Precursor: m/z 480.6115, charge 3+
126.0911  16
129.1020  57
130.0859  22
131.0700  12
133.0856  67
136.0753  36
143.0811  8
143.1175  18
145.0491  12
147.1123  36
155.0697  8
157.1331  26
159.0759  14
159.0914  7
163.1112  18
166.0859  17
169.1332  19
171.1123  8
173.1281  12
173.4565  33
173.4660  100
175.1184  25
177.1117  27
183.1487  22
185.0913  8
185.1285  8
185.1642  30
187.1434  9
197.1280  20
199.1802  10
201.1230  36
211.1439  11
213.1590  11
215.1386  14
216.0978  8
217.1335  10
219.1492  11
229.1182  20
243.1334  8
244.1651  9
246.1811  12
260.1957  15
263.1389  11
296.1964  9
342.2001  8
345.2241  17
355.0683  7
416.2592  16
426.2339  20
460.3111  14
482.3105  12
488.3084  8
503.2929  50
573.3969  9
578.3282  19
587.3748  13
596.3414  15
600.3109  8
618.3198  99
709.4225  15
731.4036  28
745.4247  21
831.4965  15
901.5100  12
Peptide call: TGAPVIGLIDSAGLR 99%
Mods: none
Molecular formula: C63H110N18O20
Calculated monoisotopic mass: 1438.8144 Da
Intensity explained: 27%
Bonds covered: 10 of 14
Observed mass: 1438.813 Da
What each peak is: 175.1184 -> y1; 345.2241 -> y3; 416.2592 -> y4; 503.2929 -> y5; 618.3198 -> y6; 731.4036 -> y7; 901.5100 -> y9; 159.0759 -> b2; 426.2339 -> b5; 596.3414 -> b7; 709.4225 -> b8; 600.3109 -> y6-H2O; 578.3282 -> b7-H2O; 216.0978 -> int. SAG; 342.2001 -> int. LID

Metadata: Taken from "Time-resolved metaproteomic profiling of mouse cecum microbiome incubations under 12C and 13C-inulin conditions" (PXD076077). The protease used was trypsin. Instrument = Orbitrap Fusion; fragmentation = HCD.